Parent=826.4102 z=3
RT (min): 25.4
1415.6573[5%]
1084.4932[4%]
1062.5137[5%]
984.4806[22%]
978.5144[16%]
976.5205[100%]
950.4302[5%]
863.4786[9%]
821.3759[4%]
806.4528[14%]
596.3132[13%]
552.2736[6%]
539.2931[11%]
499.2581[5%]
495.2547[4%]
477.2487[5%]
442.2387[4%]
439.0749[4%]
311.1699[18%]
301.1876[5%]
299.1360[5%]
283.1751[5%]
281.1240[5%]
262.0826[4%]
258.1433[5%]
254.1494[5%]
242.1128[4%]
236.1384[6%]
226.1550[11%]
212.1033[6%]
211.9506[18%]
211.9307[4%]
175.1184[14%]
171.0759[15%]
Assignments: 175.12: y1 +R, 442.24: y4 +P[Oxidation]GP, 539.29: y5 +P, 596.31: y6 +G, 806.45: y8 +PI, 863.48: y9 +G, 976.52: y10 +P[Oxidation], 254.15: b3 +GPV, 311.17: b4 +G, 495.25: b6 +PS, 552.27: b7 +G, 1062.51: b12, 236.14: b3-H2O, 477.25: b6-H2O, 226.16: a3, 283.18: a4, 171.08: int. P[Oxidation]G, 242.11: int. GPS, 299.14: int. GPSG
Match: GPVGPSGPP[Oxidation]GKDGTSGHP[Oxidation]GPIGPP[Oxidation]GPR (confidence 0.35)
Measured neutral mass: 2476.209 Da

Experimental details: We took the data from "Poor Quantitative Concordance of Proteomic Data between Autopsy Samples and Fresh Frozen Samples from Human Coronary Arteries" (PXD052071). The origin of the sample is Homo sapiens. Proteins were digested with trypsin. Setup: Q Exactive HF, HCD.